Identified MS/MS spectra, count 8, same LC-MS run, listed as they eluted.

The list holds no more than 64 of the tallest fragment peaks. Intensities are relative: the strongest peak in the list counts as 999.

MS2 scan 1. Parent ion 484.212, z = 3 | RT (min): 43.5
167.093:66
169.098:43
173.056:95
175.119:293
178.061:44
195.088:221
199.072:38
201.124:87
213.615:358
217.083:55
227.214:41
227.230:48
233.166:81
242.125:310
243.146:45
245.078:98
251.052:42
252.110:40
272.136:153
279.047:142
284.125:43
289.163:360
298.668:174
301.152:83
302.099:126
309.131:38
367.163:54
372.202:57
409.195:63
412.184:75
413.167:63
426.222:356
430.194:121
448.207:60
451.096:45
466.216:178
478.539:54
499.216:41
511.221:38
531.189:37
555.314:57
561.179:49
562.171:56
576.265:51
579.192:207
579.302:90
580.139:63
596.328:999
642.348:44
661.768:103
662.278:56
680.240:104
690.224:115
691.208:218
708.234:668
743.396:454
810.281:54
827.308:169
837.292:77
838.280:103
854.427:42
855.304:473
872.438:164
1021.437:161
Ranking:
#1 KGDEC[+45.9877]EFLGHNR	0.90
Matched peaks: 175.119 [y1]; 289.163 [y2]; 426.222 [y3]; 213.615 [y3++]; 242.125 [y4++]; 596.328 [y5]; 298.668 [y5++]; 743.396 [y6]; 372.202 [y6++]; 872.438 [y7]; 1021.437 [y8]; 511.221 [y8++]; 661.768 [y11++]; 301.152 [b3]; 430.194 [b4]; 579.192 [b5]; 708.234 [b6]; 855.304 [b7]; 272.136 [y2-NH3]; 409.195 [y3-NH3]; 466.216 [y4-NH3]; 579.302 [y5-NH3]; 854.427 [y7-H2O]; 169.098 [b2-NH3]; 284.125 [b3-NH3]; 412.184 [b4-H2O]; 413.167 [b4-NH3]; 561.179 [b5-H2O]; 690.224 [b6-H2O]; 691.208 [b6-NH3]; 837.292 [b7-H2O]; 838.280 [b7-NH3]; 680.240 [a6]; 827.308 [a7]; 478.539 [precursor-NH3+++]; 167.093 [int. GH-CO]; 173.056 [int. GD]; 195.088 [int. GH]; 217.083 [int. DE-CO]; 245.078 [int. DE]; 251.052 [int. EC[+45.9877]-CO]; 252.110 [int. HN]; 279.047 [int. EC[+45.9877]]; 302.099 [int. GDE]; 309.131 [int. GHN]; 451.096 [int. GDEC[+45.9877]]

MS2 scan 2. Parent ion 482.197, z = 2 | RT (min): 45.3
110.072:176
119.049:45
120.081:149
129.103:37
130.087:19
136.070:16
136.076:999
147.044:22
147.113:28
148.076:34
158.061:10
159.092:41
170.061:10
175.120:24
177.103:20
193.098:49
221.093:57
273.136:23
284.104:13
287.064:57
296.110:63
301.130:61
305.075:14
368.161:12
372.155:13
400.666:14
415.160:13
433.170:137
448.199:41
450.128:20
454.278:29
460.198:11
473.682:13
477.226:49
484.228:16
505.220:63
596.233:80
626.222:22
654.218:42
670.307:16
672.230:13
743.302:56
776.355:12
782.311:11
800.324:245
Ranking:
#1 YGFYHC[+45.9877]K	0.90
Matched peaks: 147.113 [y1]; 296.110 [y2]; 433.170 [y3]; 596.233 [y4]; 743.302 [y5]; 372.155 [y5++]; 800.324 [y6]; 400.666 [y6++]; 221.093 [b2]; 368.161 [b3]; 129.103 [y1-H2O]; 130.087 [y1-NH3]; 415.160 [y3-H2O]; 193.098 [a2]; 473.682 [precursor-NH3++]; 273.136 [int. YH-CO]; 287.064 [int. HC[+45.9877]]; 301.130 [int. YH]; 448.199 [int. FYH]; 450.128 [int. YHC[+45.9877]]; 505.220 [int. GFYH]; 110.072 [H immonium]; 120.081 [F immonium]; 136.076 [Y immonium]

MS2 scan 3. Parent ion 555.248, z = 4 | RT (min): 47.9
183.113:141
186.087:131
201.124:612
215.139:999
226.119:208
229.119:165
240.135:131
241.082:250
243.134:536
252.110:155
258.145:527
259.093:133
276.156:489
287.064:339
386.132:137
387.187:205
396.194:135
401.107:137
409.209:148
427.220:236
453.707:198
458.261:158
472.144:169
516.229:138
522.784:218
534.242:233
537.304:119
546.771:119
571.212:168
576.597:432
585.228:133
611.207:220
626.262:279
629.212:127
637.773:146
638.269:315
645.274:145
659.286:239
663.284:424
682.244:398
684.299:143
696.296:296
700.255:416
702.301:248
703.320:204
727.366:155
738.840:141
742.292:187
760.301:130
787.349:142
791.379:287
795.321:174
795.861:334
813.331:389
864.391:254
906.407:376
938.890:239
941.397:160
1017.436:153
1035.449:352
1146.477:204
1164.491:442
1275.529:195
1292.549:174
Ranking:
#1 IEVC[+45.9877]HNALQEEDKEEEEK	0.90
Matched peaks: 276.156 [y2]; 534.242 [y4]; 663.284 [y5]; 791.379 [y6]; 396.194 [y6++]; 906.407 [y7]; 453.707 [y7++]; 1035.449 [y8]; 1164.491 [y9]; 1292.549 [y10]; 703.320 [y11++]; 738.840 [y12++]; 795.861 [y13++]; 864.391 [y14++]; 576.597 [y14+++]; 938.890 [y15++]; 626.262 [y15+++]; 659.286 [y16+++]; 702.301 [y17+++]; 243.134 [b2]; 258.145 [y2-H2O]; 387.187 [y3-H2O]; 516.229 [y4-H2O]; 645.274 [y5-H2O]; 1017.436 [y8-H2O]; 1146.477 [y9-H2O]; 1275.529 [y10-NH3]; 637.773 [y10-H2O++]; 638.269 [y10-NH3++]; 787.349 [y13-NH3++]; 215.139 [a2]; 186.087 [int. NA]; 201.124 [int. EV-CO]; 229.119 [int. EV]; 241.082 [int. EE-H2O]; 252.110 [int. HN]; 259.093 [int. EE]; 287.064 [int. C[+45.9877]H]; 386.132 [int. VC[+45.9877]H]; 401.107 [int. C[+45.9877]HN]; 472.144 [int. C[+45.9877]HNA]

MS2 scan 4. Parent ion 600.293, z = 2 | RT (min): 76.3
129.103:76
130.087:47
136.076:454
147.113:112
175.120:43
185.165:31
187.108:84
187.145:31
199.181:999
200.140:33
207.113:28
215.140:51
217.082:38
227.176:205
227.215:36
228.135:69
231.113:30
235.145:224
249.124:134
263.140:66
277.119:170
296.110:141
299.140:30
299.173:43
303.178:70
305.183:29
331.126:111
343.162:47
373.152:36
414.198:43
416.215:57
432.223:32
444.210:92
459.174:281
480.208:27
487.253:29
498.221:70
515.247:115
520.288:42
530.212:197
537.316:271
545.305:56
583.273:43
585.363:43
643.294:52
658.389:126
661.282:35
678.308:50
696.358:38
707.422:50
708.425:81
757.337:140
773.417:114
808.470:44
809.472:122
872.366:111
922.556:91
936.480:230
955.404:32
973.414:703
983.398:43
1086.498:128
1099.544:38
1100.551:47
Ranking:
#1 IITDNLAYC[+45.9877]K	0.90
Matched peaks: 147.113 [y1]; 296.110 [y2]; 459.174 [y3]; 530.212 [y4]; 643.294 [y5]; 757.337 [y6]; 872.366 [y7]; 973.414 [y8]; 1086.498 [y9]; 227.176 [b2]; 129.103 [y1-H2O]; 130.087 [y1-NH3]; 955.404 [y8-H2O]; 199.181 [a2]; 187.145 [int. IT-CO]; 200.140 [int. NL-CO]; 215.140 [int. IT]; 217.082 [int. TD]; 228.135 [int. NL]; 299.173 [int. NLA]; 331.126 [int. TDN]; 343.162 [int. DNL]; 414.198 [int. DNLA]; 444.210 [int. ITDN]; 136.076 [Y immonium]

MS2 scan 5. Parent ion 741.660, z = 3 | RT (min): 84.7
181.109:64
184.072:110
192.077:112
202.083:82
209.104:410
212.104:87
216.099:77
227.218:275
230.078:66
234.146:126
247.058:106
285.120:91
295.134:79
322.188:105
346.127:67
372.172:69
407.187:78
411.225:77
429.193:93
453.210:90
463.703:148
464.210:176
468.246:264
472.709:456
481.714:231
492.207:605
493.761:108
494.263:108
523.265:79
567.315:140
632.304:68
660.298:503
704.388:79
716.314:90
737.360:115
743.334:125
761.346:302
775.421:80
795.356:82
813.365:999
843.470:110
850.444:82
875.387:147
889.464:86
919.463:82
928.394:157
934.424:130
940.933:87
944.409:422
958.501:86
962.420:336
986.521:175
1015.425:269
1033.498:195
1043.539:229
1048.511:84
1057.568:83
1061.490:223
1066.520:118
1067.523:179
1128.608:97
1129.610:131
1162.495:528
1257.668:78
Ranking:
#1 RC[+45.9877]SVPATNSVFSDPC[+45.9877]VGTYK	0.90
Matched peaks: 411.225 [y3]; 468.246 [y4]; 567.315 [y5]; 716.314 [y6]; 813.365 [y7]; 407.187 [y7++]; 928.394 [y8]; 1015.425 [y9]; 1162.495 [y10]; 492.207 [b4]; 295.134 [b5++]; 660.298 [b6]; 761.346 [b7]; 875.387 [b8]; 962.420 [b9]; 481.714 [b9++]; 1061.490 [b10]; 795.356 [y7-H2O]; 743.334 [b7-H2O]; 372.172 [b7-H2O++]; 429.193 [b8-H2O++]; 944.409 [b9-H2O]; 472.709 [b9-H2O++]; 464.210 [a4]; 632.304 [a6]; 934.424 [a9]; 1033.498 [a10]; 184.072 [int. NS-H2O]; 202.083 [int. NS]; 216.099 [int. TN]; 247.058 [int. PC[+45.9877]]; 346.127 [int. PC[+45.9877]V]
Likely co-fragmented peptide: AHIVFNFHQAVDGIQEQLR [z=3] - 209.104 [b2]; 322.188 [b3]; 843.470 [y7]; 958.501 [y8]; 1057.568 [y9]; 1128.608 [y10]

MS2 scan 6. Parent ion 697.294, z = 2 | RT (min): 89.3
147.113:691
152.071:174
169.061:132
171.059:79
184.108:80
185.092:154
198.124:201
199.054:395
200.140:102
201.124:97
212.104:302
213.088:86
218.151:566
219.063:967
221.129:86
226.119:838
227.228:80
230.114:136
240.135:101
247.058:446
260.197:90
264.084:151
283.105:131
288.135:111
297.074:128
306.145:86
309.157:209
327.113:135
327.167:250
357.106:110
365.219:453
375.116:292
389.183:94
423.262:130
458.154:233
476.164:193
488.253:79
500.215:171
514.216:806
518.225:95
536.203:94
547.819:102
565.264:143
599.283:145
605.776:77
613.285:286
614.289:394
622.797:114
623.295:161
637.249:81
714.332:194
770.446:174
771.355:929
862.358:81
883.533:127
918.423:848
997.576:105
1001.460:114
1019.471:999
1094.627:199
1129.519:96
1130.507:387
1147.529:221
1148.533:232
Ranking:
#1 C[+45.9877]PQTFGTVC[+45.9877]FAK	0.90
Matched peaks: 147.113 [y1]; 218.151 [y2]; 365.219 [y3]; 514.216 [y4]; 613.285 [y5]; 714.332 [y6]; 771.355 [y7]; 918.423 [y8]; 1019.471 [y9]; 1147.529 [y10]; 622.797 [y11++]; 247.058 [b2]; 375.116 [b3]; 476.164 [b4]; 200.140 [y2-H2O]; 201.124 [y2-NH3]; 1001.460 [y9-H2O]; 1129.519 [y10-H2O]; 1130.507 [y10-NH3]; 565.264 [y10-H2O++]; 357.106 [b3-H2O]; 458.154 [b4-H2O]; 862.358 [b8-H2O]; 219.063 [a2]; 198.124 [int. PQ-CO]; 212.104 [int. QT-H2O]; 226.119 [int. PQ]; 230.114 [int. QT]; 288.135 [int. TFG-H2O]; 297.074 [int. C[+45.9877]F]; 306.145 [int. TFG]; 309.157 [int. PQT-H2O]; 327.167 [int. PQT]; 623.295 [y11++ 13C]; 1148.533 [y10 13C]

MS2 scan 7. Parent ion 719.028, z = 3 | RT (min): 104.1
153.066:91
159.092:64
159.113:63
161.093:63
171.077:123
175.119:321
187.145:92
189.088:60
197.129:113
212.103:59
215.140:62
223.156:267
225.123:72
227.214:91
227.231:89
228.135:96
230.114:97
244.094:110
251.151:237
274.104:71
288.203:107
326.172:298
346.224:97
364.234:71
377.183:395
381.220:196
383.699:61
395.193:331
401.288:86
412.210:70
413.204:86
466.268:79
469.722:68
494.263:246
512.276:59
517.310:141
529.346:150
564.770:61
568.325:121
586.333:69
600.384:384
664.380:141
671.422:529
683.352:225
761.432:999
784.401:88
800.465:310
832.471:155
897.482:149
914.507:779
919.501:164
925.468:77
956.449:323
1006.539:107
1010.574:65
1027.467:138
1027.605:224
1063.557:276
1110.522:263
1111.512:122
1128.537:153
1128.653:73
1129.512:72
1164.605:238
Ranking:
#1 (pyro)-QITSVYSTQTGSSAPFTLQR	0.99
Matched peaks: 175.119 [y1]; 517.310 [y4]; 664.380 [y5]; 761.432 [y6]; 381.220 [y6++]; 832.471 [y7]; 919.501 [y8]; 1006.539 [y9]; 1063.557 [y10]; 1164.605 [y11]; 225.123 [b2]; 326.172 [b3]; 413.204 [b4]; 512.276 [b5]; 395.193 [b4-H2O]; 494.263 [b5-H2O]; 197.129 [a2]
Likely co-fragmented peptide: HILGFDTGDATLNEAAQILR [z=3] - 251.151 [b2]; 288.203 [y2]; 364.234 [b3]; 401.288 [y3]; 529.346 [y4]; 568.325 [b5]; 600.384 [y5]; 671.422 [y6]; 683.352 [b6]; 784.401 [b7]; 800.465 [y7]; 914.507 [y8]; 956.449 [b9]; 1128.537 [b11]

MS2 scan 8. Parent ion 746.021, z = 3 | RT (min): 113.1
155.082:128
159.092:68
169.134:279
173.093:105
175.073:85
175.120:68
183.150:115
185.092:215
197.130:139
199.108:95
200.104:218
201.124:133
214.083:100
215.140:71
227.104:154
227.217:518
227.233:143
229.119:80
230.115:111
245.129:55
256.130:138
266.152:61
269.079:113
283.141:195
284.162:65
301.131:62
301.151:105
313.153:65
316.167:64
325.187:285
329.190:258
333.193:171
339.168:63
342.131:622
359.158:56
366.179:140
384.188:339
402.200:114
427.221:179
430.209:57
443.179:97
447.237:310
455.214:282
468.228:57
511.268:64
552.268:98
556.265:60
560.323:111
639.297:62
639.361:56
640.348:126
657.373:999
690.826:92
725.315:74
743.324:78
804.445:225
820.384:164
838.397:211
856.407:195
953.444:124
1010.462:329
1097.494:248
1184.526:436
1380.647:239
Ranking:
#1 GAATTPEDLPVSSGC[+45.9877]FPLNWK	0.90
Matched peaks: 333.193 [y2]; 447.237 [y3]; 560.323 [y4]; 657.373 [y5]; 329.190 [y5++]; 804.445 [y6]; 1010.462 [y8]; 1097.494 [y9]; 1184.526 [y10]; 1380.647 [y12]; 690.826 [y12++]; 200.104 [b3]; 301.151 [b4]; 402.200 [b5]; 743.324 [b8]; 856.407 [b9]; 316.167 [y2-NH3]; 430.209 [y3-NH3]; 640.348 [y5-NH3]; 283.141 [b4-H2O]; 384.188 [b5-H2O]; 725.315 [b8-H2O]; 838.397 [b9-H2O]; 155.082 [int. AT-H2O]; 169.134 [int. PV-CO]; 173.093 [int. AT]; 175.073 [int. SS]; 197.130 [int. PV]; 199.108 [int. TP]; 201.124 [int. DL-CO]; 227.104 [int. PE]; 229.119 [int. DL]; 245.129 [int. FP]; 266.152 [int. PVS-H2O]; 284.162 [int. PVS]; 301.131 [int. NW]; 325.187 [int. PLN]; 342.131 [int. PED]; 443.179 [int. TPED]; 455.214 [int. PEDL]; 511.268 [int. PLNW]; 552.268 [int. PEDLP]; 159.092 [W immonium]

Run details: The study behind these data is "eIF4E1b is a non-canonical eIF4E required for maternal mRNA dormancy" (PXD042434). Origin (species): Danio rerio. For digestion, trypsin was used. The data were collected using HCD fragmentation.